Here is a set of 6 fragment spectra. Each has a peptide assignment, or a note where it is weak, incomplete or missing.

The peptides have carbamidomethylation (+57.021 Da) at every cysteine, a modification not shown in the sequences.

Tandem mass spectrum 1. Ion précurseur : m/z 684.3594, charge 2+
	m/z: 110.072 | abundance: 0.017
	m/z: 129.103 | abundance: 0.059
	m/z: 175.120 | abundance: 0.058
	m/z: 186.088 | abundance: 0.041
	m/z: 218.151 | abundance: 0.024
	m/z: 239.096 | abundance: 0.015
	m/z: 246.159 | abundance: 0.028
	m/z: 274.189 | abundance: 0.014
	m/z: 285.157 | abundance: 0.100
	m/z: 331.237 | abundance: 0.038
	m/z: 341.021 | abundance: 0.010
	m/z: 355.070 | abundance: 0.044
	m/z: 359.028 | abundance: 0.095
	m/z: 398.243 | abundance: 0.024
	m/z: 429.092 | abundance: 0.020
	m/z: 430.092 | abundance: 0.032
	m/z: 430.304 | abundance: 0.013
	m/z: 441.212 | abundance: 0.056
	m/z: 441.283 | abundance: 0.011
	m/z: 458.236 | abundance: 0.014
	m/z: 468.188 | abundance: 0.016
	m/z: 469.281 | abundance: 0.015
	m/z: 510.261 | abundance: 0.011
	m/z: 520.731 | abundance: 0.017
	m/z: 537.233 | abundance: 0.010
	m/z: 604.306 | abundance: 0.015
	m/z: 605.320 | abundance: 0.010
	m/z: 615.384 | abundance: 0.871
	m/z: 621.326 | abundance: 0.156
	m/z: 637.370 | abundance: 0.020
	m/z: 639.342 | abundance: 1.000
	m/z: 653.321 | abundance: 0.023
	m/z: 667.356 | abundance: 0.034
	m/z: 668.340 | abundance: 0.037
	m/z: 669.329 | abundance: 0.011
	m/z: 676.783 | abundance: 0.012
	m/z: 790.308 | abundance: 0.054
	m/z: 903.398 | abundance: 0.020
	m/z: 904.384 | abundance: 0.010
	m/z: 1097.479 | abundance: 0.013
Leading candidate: unknown

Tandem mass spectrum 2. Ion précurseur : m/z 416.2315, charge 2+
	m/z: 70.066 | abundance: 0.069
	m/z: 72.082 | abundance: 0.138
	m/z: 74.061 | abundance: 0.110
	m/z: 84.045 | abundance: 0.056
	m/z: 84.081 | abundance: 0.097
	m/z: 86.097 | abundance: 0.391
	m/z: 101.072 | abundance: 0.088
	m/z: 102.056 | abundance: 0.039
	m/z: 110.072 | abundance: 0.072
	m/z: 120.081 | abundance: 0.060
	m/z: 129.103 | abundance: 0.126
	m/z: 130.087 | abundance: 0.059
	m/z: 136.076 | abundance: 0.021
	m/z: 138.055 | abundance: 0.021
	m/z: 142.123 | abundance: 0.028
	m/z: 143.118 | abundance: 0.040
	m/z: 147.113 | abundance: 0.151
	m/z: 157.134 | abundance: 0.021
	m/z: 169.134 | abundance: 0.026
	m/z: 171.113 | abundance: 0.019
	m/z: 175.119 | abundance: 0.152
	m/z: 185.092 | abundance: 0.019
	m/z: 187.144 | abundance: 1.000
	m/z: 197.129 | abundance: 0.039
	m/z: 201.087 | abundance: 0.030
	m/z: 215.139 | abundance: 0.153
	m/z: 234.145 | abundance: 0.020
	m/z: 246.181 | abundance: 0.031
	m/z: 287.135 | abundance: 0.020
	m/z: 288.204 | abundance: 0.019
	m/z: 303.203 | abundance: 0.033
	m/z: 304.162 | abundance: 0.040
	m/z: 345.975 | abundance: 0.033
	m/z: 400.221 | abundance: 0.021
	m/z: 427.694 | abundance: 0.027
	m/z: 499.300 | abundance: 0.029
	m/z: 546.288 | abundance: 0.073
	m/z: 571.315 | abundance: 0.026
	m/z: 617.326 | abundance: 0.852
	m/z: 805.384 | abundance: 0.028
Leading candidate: TIAELER
Posterior probability: 70%
Annotation: 74.061 -> a1+ | 84.045 -> Imm-E-H2O | 86.097 -> Imm-L/I | 102.056 -> Imm-E | 175.119 -> y1+ | 187.144 -> a2+ | 197.129 -> b2-H2O+ | 201.087 -> internal AE | 215.139 -> b2+ | 287.135 -> y2-NH3+ | 304.162 -> y2+ | 400.221 -> y3-NH3+ | 546.288 -> y4+ | 617.326 -> y5+

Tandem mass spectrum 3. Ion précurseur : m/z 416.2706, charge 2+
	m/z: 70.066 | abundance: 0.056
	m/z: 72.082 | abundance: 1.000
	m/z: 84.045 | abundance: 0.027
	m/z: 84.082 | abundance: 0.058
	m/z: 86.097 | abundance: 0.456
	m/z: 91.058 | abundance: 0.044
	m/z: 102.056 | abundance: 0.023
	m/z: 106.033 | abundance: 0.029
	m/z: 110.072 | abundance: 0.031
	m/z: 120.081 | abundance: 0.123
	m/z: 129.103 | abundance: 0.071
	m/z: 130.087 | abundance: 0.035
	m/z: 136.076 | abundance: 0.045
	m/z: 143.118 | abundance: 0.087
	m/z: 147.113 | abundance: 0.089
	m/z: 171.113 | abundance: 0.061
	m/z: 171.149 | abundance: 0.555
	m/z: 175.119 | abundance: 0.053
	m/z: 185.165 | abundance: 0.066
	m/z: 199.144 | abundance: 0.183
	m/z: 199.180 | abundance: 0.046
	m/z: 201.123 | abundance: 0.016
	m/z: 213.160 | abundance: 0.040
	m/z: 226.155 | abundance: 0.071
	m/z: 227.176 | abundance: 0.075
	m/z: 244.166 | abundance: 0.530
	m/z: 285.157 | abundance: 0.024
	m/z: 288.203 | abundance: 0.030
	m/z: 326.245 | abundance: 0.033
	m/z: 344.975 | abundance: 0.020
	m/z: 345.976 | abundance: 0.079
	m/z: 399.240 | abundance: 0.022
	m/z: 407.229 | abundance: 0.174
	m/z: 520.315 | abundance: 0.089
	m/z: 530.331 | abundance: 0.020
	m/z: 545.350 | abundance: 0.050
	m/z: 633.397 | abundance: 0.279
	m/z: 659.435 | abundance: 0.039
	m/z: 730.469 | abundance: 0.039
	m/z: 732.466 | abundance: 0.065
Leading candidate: VVILYPK
Posterior probability: 98%
Elemental formula: C42H70N8O9
Calculated mass: 830.5266 Da
Matched intensity: 83%
Bond coverage: 6 of 6
Stretches of unproven order: none
Annotation: 70.066 -> Imm-P | 72.082 -> Imm-V | 84.082 -> Imm-K-NH3 | 86.097 -> Imm-L/I | 129.103 -> y1-H2O+ | 130.087 -> y1-NH3+ | 136.076 -> Imm-Y | 147.113 -> y1+ | 171.149 -> a2+ | 185.165 -> internal VI-CO | 199.144 -> b2+ | 199.180 -> internal IL-CO | 213.160 -> internal VI | 226.155 -> y2-H2O+ | 227.176 -> internal IL | 244.166 -> y2+ | 326.245 -> internal VIL | 407.229 -> y3+ | 520.315 -> y4+ | 633.397 -> y5+ | 732.466 -> y6+

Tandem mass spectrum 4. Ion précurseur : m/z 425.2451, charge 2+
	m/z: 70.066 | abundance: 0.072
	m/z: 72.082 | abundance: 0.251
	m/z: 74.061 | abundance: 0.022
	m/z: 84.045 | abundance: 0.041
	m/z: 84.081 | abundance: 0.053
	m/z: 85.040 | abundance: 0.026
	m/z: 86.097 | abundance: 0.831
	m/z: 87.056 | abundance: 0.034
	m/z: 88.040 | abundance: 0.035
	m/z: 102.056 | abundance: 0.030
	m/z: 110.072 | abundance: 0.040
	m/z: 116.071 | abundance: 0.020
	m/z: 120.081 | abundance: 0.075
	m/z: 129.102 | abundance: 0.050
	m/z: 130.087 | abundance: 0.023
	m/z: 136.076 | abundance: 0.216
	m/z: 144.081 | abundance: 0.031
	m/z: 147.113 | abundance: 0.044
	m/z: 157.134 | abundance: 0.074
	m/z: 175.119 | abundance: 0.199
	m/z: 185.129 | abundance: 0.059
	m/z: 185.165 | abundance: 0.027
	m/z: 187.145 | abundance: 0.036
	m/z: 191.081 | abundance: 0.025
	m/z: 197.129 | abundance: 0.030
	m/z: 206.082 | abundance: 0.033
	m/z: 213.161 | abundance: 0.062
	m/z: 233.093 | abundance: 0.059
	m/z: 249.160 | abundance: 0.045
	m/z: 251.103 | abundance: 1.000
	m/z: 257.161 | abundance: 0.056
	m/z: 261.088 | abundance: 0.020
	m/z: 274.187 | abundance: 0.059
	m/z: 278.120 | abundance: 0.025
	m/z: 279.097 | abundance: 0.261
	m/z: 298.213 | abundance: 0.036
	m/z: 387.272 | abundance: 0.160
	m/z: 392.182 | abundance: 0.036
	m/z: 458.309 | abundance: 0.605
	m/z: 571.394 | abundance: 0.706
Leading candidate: DYLALVR
Posterior probability: 80%
Annotation: 72.082 -> Imm-V | 86.097 -> Imm-L/I | 88.040 -> a1+ | 136.076 -> Imm-Y | 157.134 -> internal LA-CO | 175.119 -> y1+ | 185.129 -> internal LA | 185.165 -> internal LV-CO | 213.161 -> internal LV | 251.103 -> a2+ | 257.161 -> y2-NH3+ | 261.088 -> b2-H2O+ | 274.187 -> y2+ | 279.097 -> b2+ | 298.213 -> internal LAL | 387.272 -> y3+ | 392.182 -> b3+ | 458.309 -> y4+ | 571.394 -> y5+

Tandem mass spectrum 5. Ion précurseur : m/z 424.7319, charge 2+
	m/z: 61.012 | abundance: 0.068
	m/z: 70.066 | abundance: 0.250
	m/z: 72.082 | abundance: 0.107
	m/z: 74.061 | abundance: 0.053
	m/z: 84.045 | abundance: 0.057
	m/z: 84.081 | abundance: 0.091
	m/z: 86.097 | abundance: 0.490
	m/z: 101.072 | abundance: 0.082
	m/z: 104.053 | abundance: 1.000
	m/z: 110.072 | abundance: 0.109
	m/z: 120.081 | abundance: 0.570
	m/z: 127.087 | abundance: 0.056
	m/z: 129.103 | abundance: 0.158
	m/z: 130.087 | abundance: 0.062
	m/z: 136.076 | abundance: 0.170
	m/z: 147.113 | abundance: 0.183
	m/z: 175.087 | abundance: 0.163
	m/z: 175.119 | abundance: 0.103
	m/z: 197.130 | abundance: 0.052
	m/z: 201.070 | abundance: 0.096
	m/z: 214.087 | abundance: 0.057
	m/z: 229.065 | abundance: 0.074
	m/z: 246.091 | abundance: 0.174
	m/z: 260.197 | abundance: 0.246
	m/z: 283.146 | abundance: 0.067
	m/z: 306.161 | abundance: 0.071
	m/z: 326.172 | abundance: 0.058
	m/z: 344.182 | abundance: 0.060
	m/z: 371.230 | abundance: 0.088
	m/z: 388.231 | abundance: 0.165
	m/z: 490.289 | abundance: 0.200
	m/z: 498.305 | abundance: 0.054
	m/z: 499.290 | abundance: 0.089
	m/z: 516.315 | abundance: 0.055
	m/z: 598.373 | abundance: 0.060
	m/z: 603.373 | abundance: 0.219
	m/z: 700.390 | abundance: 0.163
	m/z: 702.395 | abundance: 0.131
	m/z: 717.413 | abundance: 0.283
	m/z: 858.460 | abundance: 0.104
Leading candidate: MNLTELK
Posterior probability: 95%
Elemental formula: C36H65N9O12S
Calculated mass: 847.4473 Da
Matched intensity: 58%
Bond coverage: 5 of 6
Stretches of unproven order: T4-E5
Annotation: 74.061 -> Imm-T | 84.045 -> Imm-E-H2O | 84.081 -> Imm-K-NH3 | 86.097 -> Imm-L/I | 104.053 -> Imm-M | 129.103 -> y1-H2O+ | 130.087 -> y1-NH3+ | 147.113 -> y1+ | 229.065 -> b2-NH3+ | 246.091 -> b2+ | 260.197 -> y2+ | 326.172 -> internal LTE-H2O | 344.182 -> internal LTE | 371.230 -> y3-H2O+ | 490.289 -> y4+ | 603.373 -> y5+ | 700.390 -> y6-NH3+ | 717.413 -> y6+

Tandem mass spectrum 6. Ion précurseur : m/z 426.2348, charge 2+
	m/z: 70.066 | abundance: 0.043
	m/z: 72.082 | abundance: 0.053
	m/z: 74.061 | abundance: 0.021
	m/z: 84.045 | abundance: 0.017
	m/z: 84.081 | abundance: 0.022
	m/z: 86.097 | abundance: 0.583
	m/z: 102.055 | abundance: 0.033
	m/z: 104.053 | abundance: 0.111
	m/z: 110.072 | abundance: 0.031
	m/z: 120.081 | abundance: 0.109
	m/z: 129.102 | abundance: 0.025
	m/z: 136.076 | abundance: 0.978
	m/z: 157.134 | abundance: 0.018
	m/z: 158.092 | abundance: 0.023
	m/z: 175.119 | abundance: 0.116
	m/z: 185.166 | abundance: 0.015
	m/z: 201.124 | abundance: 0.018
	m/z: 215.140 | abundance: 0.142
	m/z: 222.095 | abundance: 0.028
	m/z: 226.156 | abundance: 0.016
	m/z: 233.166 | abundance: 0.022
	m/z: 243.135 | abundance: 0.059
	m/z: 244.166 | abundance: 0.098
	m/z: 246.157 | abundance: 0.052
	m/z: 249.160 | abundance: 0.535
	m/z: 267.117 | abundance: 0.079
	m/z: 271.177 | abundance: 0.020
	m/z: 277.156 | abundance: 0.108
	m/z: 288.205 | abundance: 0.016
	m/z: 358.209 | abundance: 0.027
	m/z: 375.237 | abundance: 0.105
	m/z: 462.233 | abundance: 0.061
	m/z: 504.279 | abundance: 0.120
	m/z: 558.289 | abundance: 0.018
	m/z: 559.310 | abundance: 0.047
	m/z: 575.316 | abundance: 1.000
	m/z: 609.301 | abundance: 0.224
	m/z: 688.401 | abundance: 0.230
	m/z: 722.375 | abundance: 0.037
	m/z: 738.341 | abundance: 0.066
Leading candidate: YLAESIR
Posterior probability: 98%
Elemental formula: C38H62N10O12
Calculated mass: 850.4549 Da
Matched intensity: 74%
Bond coverage: 6 of 6
Stretches of unproven order: none
Annotation: 84.045 -> Imm-E-H2O | 86.097 -> Imm-L/I | 102.055 -> Imm-E | 136.076 -> Imm-Y | 158.092 -> y1-NH3+ | 175.119 -> y1+ | 201.124 -> internal SI | 249.160 -> a2+ | 271.177 -> y2-NH3+ | 277.156 -> b2+ | 288.205 -> y2+ | 358.209 -> y3-NH3+ | 375.237 -> y3+ | 504.279 -> y4+ | 558.289 -> y5-NH3+ | 575.316 -> y5+ | 688.401 -> y6+

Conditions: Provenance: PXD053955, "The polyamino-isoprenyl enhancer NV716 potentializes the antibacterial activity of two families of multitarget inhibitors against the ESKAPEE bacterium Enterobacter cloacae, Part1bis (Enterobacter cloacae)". The sample is from Enterobacter cloacae. Cells treated overnight with probe plus NV716 were bead-lysed, clicked to desthiobiotin-PEG3-azide and enriched on streptavidin. Proteins ran briefly into a NuPAGE gel and were trypsin digested. LC-MS/MS ran on a Q Exactive Plus with HCD, label-free quantification. Digested with trypsin. MS used: Q Exactive Plus. Note that fragments of known charge are reported as if singly charged.